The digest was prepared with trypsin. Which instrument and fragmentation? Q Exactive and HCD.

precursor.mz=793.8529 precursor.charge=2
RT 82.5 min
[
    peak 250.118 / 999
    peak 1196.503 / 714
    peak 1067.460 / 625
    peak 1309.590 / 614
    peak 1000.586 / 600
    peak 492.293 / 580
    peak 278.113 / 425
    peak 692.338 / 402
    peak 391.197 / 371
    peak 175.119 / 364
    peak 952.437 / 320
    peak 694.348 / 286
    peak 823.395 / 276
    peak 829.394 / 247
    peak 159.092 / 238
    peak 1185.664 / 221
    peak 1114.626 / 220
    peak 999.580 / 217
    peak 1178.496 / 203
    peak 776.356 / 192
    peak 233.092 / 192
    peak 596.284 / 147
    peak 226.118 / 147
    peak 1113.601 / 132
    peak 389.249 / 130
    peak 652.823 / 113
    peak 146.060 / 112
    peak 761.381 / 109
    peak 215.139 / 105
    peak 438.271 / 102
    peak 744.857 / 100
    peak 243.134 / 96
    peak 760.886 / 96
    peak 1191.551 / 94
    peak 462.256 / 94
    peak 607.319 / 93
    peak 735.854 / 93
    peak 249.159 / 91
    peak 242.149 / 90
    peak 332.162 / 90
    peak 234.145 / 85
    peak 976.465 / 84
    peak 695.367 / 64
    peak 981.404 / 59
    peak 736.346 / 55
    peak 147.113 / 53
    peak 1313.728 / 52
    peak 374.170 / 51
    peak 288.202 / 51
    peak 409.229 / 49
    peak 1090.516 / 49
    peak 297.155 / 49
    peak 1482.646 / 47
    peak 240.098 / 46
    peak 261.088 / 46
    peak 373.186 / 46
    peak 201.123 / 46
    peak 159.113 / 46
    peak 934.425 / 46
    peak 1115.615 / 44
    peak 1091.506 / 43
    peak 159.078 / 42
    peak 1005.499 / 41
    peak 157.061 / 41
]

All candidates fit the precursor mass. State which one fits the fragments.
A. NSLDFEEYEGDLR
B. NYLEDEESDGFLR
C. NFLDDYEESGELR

The answer is B. For the b and y ions, the match counts are 2 for A, 12 for B and 2 for C.

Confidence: 99%
Peak labels:
175.119: y1
288.202: y2
492.293: y4
607.319: y5
694.348: y6
823.395: y7
952.437: y8
1067.460: y9
1196.503: y10
1309.590: y11
278.113: b2
391.197: b3
934.425: y8-H2O
1178.496: y10-H2O
261.088: b2-NH3
373.186: b3-H2O
374.170: b3-NH3
250.118: a2
215.139: internal LE-CO
243.134: internal LE